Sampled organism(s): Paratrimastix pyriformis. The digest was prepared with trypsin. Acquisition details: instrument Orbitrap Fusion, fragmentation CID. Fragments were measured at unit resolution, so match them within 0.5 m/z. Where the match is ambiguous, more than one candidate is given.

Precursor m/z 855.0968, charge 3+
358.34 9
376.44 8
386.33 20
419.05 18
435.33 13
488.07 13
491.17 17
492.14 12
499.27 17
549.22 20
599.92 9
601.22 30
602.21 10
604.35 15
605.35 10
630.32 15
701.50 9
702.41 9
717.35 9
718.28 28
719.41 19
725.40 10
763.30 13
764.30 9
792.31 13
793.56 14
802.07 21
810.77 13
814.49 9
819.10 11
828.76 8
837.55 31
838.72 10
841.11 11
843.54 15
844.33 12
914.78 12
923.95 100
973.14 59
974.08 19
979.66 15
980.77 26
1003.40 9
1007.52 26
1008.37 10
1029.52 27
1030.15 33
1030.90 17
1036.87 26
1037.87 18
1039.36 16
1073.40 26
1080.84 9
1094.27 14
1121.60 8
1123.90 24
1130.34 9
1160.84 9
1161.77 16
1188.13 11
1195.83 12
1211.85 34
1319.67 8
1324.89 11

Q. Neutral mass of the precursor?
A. 2562.269 Da = 3 × (m/z − 1.00728).

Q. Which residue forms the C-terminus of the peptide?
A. The residue is arginine (R).

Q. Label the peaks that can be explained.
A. 435.33: y3 +FLR | 549.22: y4 +N | 763.30: y6 +TL | 1007.52: y8 +DE | 1319.67: y11 +AQL | 802.07: y14^2 +PSV | 923.95: y16^2 +EN | 973.14: y17^2 +V | 1029.52: y18^2 +L | 1073.40: y19^2 +S | 1123.90: y20^2 +T | 419.05: b3 +(+42.01)-M(+15.99)QT | 718.28: b6 +SLV | 488.07: b4-18 | 601.22: b5-18 | 602.21: b5-18 isotope | 1008.37: y8 isotope

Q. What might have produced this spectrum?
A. (+42.01)-M(+15.99)QTSLVENPSVAQLDETLNFLR
Confidence: 99%

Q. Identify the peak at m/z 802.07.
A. m/z 802.07 corresponds to y14^2, i.e. the last 14 residues (PSVAQLDETLNFLR), charge 2+.

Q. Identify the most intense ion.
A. Identity of m/z 923.95: y16^2 - the last 16 residues (ENPSVAQLDETLNFLR), charge 2+.

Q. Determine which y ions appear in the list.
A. y3, y4, y6, y8, y11, y14, y16, y17, y18, y19 and y20.

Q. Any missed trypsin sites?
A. No site was missed.